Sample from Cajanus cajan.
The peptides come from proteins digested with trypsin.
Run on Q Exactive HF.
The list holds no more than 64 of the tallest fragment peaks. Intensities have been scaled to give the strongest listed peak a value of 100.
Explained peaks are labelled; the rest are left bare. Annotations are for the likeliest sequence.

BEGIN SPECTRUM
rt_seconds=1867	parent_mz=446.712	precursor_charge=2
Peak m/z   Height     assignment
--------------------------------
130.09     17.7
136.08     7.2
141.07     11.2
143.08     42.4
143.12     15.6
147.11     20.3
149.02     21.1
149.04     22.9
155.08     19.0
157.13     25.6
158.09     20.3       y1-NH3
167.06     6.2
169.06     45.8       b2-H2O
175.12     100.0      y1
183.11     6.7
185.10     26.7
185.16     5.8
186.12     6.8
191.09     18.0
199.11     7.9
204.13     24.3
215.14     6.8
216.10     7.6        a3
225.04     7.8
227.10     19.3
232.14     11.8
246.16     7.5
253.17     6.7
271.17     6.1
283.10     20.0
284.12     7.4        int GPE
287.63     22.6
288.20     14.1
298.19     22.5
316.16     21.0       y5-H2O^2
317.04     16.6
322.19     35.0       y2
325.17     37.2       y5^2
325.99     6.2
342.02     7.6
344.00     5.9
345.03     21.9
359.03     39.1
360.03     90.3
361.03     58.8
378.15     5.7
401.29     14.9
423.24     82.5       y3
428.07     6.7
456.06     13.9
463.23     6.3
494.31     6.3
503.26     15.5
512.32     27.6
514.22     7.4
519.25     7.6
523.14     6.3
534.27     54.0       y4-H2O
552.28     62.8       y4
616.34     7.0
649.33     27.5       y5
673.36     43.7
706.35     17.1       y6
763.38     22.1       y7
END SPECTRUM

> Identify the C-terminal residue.
R (arginine).

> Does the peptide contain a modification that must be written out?
Nope.

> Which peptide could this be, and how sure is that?
  EGGPETFR: 99%